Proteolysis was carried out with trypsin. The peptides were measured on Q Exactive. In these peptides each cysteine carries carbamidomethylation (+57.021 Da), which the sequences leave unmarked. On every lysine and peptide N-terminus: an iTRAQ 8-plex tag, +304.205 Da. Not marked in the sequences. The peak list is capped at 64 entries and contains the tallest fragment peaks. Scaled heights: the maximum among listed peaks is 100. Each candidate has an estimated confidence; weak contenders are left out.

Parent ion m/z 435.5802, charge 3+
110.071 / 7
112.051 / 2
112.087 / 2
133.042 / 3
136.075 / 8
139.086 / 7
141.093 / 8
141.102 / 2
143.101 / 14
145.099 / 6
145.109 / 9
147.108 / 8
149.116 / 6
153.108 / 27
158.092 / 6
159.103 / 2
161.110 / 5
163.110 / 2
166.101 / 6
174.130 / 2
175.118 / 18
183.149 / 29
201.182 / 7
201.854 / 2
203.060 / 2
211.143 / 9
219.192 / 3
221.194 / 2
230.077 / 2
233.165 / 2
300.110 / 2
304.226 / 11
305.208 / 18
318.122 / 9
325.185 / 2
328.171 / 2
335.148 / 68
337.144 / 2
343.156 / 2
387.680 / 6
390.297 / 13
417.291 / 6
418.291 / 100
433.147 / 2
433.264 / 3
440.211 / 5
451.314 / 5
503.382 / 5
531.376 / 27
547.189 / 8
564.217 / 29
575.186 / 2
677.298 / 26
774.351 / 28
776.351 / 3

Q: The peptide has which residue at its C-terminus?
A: The residue is arginine (R).

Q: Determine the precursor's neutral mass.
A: 1303.719 Da, where the mass equals 3 times (m/z − 1.00728).

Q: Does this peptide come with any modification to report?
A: No modifications to list.

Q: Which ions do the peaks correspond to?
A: {"y_1 +R": 175.118, "y_2 +C": 335.148, "y_4 +ND": 564.217, "y_5 +L": 677.298, "y_6 +P": 774.351, "y_6^2": 387.680, "b_1 +L": 418.291, "b_2 +L": 531.376, "y_1-17": 158.092, "y_2-17": 318.122, "y_3-17": 433.147, "y_4-17": 547.189, "a_1": 390.297, "a_2": 503.382, "int LP-28": 183.149, "int LP": 211.143, "int ND": 230.077, "int PLN": 325.185, "int PLND": 440.211, "immonium R-17": 112.087, "immonium C(cam)": 133.042}

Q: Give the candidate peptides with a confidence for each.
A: LLPLNDCR [confident]

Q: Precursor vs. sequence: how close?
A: Using the theoretical m/z of 435.5814, one obtains an error of -2.9 ppm.

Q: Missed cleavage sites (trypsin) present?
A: None were missed.